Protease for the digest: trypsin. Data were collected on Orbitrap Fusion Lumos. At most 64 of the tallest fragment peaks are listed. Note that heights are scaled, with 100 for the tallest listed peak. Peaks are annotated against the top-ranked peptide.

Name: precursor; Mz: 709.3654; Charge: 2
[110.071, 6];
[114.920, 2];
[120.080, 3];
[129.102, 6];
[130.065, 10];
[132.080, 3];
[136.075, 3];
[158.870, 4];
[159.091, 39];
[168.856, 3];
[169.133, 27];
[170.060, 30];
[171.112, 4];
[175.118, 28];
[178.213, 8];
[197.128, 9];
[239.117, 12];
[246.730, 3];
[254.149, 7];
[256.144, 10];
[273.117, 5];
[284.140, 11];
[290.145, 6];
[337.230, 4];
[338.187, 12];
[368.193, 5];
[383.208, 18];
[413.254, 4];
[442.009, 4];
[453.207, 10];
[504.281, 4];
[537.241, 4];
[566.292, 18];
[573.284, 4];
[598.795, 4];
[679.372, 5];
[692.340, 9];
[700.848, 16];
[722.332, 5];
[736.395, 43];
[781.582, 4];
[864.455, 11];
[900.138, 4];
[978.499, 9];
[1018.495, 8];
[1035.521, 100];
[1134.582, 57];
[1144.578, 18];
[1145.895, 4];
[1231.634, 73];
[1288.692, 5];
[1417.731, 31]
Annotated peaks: y1 175.12, y2 290.15, y3 453.21, y4 566.29, y5 679.37, y6 736.40, y7 864.46, y8 978.50, y9 1035.52, y10 1134.58, y11 1231.63, b2 284.14, b3 383.21, y2-NH3 273.12, y9-NH3 1018.50, b5-NH3 537.24, b7-NH3 722.33, a2 256.14, precursor-NH3++ 700.85, internal-PV-CO 169.13, internal-GL 171.11, internal-PV 197.13, internal-PVG 254.15, internal-PVGN 368.19, Imm-Y 136.08, Imm-W 159.09
Peptide call: WPVGNQGLLYDR
Estimated confidence: 99%
Mods: none | Calculated mass: 1416.7150 Da | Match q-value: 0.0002 | Residues the ladder does not order: none